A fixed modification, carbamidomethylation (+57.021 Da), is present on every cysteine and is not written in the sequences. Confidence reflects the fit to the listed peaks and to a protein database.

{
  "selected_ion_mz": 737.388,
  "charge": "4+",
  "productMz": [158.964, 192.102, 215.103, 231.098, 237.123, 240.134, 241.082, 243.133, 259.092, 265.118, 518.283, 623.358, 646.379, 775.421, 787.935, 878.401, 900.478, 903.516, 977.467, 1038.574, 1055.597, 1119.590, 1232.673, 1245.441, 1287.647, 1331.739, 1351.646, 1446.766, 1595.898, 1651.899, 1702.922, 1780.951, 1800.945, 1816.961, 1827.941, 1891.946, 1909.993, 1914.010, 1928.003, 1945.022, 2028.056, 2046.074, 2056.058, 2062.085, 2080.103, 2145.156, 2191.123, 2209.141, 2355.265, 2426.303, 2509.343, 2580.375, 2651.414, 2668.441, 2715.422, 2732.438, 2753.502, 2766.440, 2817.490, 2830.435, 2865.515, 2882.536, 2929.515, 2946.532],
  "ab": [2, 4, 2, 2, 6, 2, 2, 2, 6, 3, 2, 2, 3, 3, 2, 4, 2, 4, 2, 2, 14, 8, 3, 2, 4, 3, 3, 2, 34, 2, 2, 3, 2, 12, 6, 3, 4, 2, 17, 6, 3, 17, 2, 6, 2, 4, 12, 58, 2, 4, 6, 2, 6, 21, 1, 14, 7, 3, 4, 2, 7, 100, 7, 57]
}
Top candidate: VDAAM[Oxidation]AARPHSIDGRVVEPKRAVAREE
Estimated confidence: 0.60
Competing matches: none close
Measured neutral mass: 2945.523 Da
Interpreted peaks:
- 215.10: b2+
- 259.09: y2-H2O+
- 1038.57: y9-NH3+
- 1055.60: y9+
- 1287.65: b13-CH4SO+
- 1351.65: b13+
- 1595.90: y14+
- 1827.94: b18-CH4SO+
- 1891.95: b18+
- 2145.16: y19+
- 2355.27: y21-NH3+
- 2668.44: y25-CH4SO+
- 2715.42: y25-NH3+
- 2732.44: y25+
- 2830.44: y26-NH3+
- 2946.53: p+

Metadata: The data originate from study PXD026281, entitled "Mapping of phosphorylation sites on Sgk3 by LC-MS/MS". Sample organism: Homo sapiens. Conditions of this sample: strain: HEK 293T cells (expression host); material: purified recombinant Sgk3 protein; extract: GluC digest. Digested with Glu-C. MS used: Q Exactive. Where isotope peaks gave a fragment's charge, it was converted to its singly charged m/z.